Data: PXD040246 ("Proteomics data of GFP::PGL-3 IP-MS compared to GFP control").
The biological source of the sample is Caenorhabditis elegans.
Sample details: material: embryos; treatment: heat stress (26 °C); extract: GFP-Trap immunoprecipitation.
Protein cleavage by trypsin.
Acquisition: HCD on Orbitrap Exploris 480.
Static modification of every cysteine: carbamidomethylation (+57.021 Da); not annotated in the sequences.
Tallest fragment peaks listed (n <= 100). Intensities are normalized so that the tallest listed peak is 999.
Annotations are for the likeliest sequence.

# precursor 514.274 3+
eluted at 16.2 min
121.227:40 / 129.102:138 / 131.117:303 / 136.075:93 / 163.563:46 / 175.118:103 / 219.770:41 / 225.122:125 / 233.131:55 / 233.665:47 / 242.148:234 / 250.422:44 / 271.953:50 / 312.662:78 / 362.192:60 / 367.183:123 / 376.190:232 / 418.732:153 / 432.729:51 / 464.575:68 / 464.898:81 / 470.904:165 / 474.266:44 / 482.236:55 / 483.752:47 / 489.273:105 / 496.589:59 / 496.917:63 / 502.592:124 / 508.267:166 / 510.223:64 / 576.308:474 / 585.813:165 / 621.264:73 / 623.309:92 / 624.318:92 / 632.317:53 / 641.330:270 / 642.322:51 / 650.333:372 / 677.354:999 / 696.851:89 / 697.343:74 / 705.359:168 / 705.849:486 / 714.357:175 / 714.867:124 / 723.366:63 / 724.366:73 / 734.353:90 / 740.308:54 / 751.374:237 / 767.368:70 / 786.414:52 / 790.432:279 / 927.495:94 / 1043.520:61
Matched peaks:
175.118 y1 +R
376.190 y3 +NS
489.273 y4 +L
576.308 y5 +S
677.354 y6 +T
790.432 y7 +L
927.495 y8 +H
585.813 y10++ +KD
650.333 y11++ +E
714.357 y12++ +Q
242.148 b2 +LQ
751.374 b6
432.729 b7++ +L
641.330 y11-H2O++
705.359 y12-H2O++
705.849 y12-NH3++
225.122 b2-NH3
734.353 b6-NH3
367.183 b6-H2O++
508.267 parent-H2O+++
Best hit: LQEKDHLTSLNSR
Conf.: 99%
Intensity explained: 63%
Backbone bonds with an ion: 10 of 12
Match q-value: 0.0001
Protein match: Lamin-1 (lmn-1, Q21443)
Protein's organism: Caenorhabditis elegans
Neutral mass: 1539.800 Da
Order not fixed by the main ion series: K4-D5, N11-S12